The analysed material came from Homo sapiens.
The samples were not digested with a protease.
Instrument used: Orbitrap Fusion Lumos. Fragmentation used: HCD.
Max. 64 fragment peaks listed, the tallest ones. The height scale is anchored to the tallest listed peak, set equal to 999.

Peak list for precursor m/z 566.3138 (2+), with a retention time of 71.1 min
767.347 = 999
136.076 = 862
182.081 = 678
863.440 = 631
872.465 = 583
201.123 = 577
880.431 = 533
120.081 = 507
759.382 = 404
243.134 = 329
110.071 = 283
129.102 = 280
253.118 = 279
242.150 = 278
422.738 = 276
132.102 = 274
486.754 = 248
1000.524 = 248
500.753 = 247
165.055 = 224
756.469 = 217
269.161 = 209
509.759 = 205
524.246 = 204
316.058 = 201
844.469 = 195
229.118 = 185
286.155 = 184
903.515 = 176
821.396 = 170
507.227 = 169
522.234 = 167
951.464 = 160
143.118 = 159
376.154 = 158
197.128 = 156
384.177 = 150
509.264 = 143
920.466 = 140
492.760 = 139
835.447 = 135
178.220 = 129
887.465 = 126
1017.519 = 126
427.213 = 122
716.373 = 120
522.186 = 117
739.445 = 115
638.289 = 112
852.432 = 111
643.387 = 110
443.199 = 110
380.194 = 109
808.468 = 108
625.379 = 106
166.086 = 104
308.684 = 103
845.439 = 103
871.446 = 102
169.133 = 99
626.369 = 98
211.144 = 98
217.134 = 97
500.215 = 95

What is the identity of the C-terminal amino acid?
L/I (leucine or isoleucine).

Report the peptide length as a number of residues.
The peptide has 9 residues.

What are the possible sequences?
DLM[Oxidation]IRNIQL, firm, 99%

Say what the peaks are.
872.47 (b7); 201.12 (a2); 759.38 (b6); 243.13 (y2-NH3); 242.15 (y2-H2O); 132.10 (y1); 1000.52 (b8); 756.47 (y6); 844.47 (a7); 229.12 (b2); 903.52 (y7); 376.15 (b3); 739.45 (y6-NH3); 643.39 (y5); 380.19 (b6(2+)); 808.47 (b7-CH4SO)
Apparently also in the isolation window: HTDAVWGLAY (2+, m/z 566.77): 182.08 (y1); 253.12 (y2); 524.25 (b5); 767.35 (b7); 880.43 (b8); 951.46 (b9)